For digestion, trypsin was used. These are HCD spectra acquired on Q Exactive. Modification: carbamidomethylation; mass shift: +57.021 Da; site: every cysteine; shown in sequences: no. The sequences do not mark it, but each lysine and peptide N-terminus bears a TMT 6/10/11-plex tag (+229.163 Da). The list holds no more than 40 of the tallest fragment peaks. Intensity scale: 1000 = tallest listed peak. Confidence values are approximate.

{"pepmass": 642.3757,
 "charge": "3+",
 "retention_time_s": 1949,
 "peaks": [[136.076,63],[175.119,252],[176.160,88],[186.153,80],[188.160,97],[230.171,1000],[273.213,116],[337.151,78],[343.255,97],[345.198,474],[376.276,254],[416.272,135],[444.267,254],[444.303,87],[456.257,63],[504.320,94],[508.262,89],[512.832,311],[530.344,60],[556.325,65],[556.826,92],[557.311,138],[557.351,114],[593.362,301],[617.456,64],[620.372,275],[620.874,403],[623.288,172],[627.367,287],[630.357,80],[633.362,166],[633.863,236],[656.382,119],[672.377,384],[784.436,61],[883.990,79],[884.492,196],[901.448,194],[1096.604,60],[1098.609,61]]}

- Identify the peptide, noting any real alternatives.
  DVIDGGDQYKK - 90%

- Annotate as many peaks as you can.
  136.076 -> imm(Y) | 230.171 -> intact tag | 345.198 -> b1 | 376.276 -> y1 | 416.272 -> a2 | 444.267 -> b2 | 504.320 -> y4-NH3++ | 512.832 -> y4++ | 557.351 -> b3 | 627.367 -> y7++ | 672.377 -> b4 | 901.448 -> b7

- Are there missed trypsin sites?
  Missed sites: 1, after K10.

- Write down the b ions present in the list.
  b1, b2, b3, b4 and b7.

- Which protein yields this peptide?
  Mitochondrial ribonuclease P catalytic subunit (Prorp, Q8JZY4), residues 372 to 382.

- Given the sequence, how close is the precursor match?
  A theoretical m/z of 642.3698 puts the error at +9.3 ppm.